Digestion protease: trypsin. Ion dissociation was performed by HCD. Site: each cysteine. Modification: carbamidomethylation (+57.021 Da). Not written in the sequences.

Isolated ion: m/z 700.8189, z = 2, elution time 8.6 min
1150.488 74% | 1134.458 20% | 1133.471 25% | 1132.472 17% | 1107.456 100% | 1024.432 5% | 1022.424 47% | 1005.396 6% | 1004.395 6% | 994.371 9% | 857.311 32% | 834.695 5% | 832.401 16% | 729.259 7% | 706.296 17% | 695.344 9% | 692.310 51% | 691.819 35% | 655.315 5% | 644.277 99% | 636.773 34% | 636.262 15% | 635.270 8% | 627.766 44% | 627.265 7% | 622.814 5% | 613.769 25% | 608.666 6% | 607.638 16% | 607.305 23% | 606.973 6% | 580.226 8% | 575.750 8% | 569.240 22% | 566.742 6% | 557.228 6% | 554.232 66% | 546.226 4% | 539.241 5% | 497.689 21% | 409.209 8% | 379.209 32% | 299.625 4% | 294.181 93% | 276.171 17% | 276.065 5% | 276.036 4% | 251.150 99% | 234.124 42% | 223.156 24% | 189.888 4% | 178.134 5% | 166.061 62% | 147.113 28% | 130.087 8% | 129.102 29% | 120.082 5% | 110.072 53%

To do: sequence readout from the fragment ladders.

The neutral mass is 1399.623 Da for the 2+ precursor at m/z 700.8189.

From the C-terminus, the y series, with water plus one proton (19.018) as its origin:
y1 147.113: +128.095 = K
y2 294.181: +147.068 = F
y3 409.209: +115.028 = D
y4 569.240: +160.031 = C(+57.02)
y5 706.296: +137.056 = H
y7 1022.424: +316.128 = maybe C(+57.02) + R; order not shown
y8 1150.488: +128.064 = Q
Last y ion to whole peptide (MH+): 250.14 = maybe H + L/I; order not shown

b series, read from the N-terminus, beginning at a proton (1.007):
b2 251.150: +250.143 = maybe H + L/I; order not shown
b3 379.209: +128.059 = Q
b4 539.241: +160.032 = C(+57.02)
b5 695.344: +156.103 = R
b6 832.401: +137.057 = H
b8 1107.456: +275.055 = maybe C(+57.02) + D; order not shown
Subtract the last b ion from the whole peptide (MH+, less water): 275.16 = maybe F + K; order not shown

That gives (250.143 Da)QCRHCDFK; these steps do not settle the rest.

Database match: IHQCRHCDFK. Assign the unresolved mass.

Gap 250.143 -> IH (250.143)
Total: 1399.624 Da calculated, 1399.623 Da from the precursor.

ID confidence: confident, 99%
Annotation:
110.072 immonium H
120.082 immonium F
129.102 y1-18
130.087 y1-17
147.113 y1
223.156 a2
251.150 b2
276.065 internal CD
276.171 y2-18
294.181 y2
379.209 b3
409.209 y3
539.241 b4
554.232 b8^2
566.742 y8-18^2
569.240 y4
575.750 y8^2
627.766 b9^2
635.270 y9-18^2
644.277 y9^2
691.819 precursor-18^2
692.310 precursor-17^2
695.344 b5
706.296 y5
832.401 b6
1005.396 y7-17
1022.424 y7
1107.456 b8
1132.472 y8-18
1133.471 y8-17
1150.488 y8